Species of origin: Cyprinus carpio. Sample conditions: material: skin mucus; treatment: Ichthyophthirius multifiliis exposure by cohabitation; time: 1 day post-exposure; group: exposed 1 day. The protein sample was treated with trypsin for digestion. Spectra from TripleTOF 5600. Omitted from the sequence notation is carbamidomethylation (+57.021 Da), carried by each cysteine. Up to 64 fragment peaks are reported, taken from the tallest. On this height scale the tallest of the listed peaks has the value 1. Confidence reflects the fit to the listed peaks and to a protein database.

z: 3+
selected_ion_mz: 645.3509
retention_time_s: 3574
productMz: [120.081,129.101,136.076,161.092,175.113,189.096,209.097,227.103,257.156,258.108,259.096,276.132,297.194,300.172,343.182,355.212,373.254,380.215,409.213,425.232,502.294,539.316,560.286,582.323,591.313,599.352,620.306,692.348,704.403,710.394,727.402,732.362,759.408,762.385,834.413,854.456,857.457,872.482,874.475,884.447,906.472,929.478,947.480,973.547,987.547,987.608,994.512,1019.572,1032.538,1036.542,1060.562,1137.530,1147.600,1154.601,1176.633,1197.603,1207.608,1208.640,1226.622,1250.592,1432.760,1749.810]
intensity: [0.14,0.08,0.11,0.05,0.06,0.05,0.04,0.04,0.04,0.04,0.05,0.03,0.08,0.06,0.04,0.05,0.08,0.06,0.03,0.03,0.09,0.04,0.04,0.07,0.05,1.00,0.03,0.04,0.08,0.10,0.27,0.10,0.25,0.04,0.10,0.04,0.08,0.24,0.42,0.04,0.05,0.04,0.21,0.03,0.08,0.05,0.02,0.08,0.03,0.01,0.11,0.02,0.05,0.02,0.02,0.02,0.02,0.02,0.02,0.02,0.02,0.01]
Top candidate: STPAKGYELLFQPEVVR (highly likely, 90%)
Modified residues: none
Chemical formula: C89H140N22O26
Mass error: -0.0 ppm
Backbone bonds with an ion: 7 of 16
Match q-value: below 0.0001
Measured neutral mass: 1933.031 Da
Residues whose order the peaks leave open: S1-E8, V15-R17
What each peak is:
  120.081 immonium F
  136.076 immonium Y
  161.092 a2
  227.103 int. PE
  257.156 y2-NH3
  276.132 int. FQ
  297.194 int. PAK
  373.254 y3
  502.294 y4
  582.323 y5-NH3
  599.352 y5
  710.394 y6-NH3
  727.402 y6
  834.413 b8
  857.457 y7-NH3
  874.475 y7
  929.478 b9-H2O
  947.480 b9
  987.547 y8
  1060.562 b10
  1432.760 b13